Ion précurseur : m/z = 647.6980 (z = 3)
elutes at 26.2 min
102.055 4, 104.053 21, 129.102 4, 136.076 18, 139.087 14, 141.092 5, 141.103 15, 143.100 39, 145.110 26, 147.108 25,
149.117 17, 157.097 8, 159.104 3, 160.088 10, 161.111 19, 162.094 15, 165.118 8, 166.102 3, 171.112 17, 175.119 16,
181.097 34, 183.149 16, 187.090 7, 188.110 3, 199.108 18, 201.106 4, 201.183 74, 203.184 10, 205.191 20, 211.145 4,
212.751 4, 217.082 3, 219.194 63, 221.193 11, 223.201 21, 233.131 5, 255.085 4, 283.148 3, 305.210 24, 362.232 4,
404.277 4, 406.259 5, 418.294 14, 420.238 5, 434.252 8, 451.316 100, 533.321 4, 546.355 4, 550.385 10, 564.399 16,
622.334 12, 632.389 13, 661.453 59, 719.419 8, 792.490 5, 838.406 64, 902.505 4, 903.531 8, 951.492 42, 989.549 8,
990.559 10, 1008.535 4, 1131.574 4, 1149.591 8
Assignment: [iTRAQ8plex]-TTDTDLPTMPLK[iTRAQ8plex]
Estimated confidence: firm
PTMs: an iTRAQ 8-plex tag on the N-terminus and an iTRAQ 8-plex tag on K12
Precursor error: -1.5 ppm
Intensity explained: 35%
Bonds covered: 8 of 11
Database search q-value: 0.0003
Residues whose order the peaks leave open: T2-D3, T4-D5, P7-T8
Interpreted peaks: 451.316 (y1), 838.406 (b5), 661.453 (y3), 951.492 (b6), 305.210 (whole tag), 104.053 (M immonium), 564.399 (y2), 622.334 (b3), 1149.591 (b8), 406.259 (b1), 792.490 (y4), 1131.574 (b8-H2O)

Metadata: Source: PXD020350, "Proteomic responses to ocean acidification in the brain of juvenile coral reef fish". Species of origin: Acanthochromis polyacanthus. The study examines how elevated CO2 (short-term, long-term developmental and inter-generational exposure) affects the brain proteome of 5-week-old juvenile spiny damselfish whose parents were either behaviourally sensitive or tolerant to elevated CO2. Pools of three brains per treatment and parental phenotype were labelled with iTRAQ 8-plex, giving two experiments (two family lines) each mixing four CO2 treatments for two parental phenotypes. Sample details: material: whole brain; time: juvenile, 5 weeks old; extract: protein, tryptic peptides, SCX fractionated; mixed channels: control and elevated CO2 (short-term, long-term, inter-generational) for sensitive and tolerant parental phenotypes. Protease for the digest: trypsin. Recorded on Q Exactive HF.